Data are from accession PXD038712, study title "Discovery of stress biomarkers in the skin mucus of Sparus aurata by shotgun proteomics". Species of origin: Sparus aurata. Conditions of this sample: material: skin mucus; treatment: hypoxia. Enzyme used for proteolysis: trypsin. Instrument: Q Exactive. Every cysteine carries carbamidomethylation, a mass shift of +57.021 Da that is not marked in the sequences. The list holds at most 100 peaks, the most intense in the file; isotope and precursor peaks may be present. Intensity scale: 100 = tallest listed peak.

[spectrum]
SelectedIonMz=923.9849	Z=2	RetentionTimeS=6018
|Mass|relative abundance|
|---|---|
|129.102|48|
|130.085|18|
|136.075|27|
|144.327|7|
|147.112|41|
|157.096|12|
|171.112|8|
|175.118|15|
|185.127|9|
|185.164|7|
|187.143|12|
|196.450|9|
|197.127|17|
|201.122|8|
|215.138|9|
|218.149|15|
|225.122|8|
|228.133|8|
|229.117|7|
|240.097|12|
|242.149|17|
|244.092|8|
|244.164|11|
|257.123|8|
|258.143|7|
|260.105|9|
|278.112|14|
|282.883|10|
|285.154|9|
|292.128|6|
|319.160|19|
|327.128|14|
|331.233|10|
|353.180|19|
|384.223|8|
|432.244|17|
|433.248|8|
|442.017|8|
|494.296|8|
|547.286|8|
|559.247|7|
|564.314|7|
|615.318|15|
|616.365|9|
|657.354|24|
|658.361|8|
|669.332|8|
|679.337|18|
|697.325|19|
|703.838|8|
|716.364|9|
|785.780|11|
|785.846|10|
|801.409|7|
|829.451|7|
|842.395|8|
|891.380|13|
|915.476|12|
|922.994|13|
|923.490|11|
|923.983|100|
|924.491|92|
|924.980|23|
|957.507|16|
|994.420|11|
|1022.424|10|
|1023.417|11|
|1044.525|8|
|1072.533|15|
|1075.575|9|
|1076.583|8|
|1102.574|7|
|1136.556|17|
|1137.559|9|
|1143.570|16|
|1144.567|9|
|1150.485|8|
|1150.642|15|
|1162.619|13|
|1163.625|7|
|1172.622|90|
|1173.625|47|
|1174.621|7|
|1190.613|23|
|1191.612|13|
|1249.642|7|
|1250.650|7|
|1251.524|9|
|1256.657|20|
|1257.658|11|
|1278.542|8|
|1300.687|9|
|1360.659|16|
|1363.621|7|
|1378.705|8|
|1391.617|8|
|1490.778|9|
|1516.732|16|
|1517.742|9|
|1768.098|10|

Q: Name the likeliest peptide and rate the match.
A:
#1 TLNYVLADGALTPTQGGR, probability 99%

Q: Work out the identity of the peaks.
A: 175.118 (y1); 615.318 (y6); 716.364 (y7); 829.451 (y8); 957.507 (y10); 1072.533 (y11); 1143.570 (y12); 1256.657 (y13); 215.138 (b2); 197.127 (b2-H2O); 187.143 (a2); 915.476 (p-NH3^2); 923.983 (p^2); 136.075 (Y immonium); 924.491 (p^2+i); 1144.567 (y12+i); 1257.658 (y13+i)

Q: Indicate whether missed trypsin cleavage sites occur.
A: Zero missed sites.

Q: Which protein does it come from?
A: TGF-beta-activated kinase 1 and MAP3K7-binding protein 1 (TAB1, A0A671W5R9), residues 372 to 389.

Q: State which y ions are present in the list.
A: y1, y6, y7, y8, y10, y11, y12 and y13.

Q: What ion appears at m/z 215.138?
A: The ion b2 accounts for m/z 215.138: the first 2 residues (TL), charge 1+.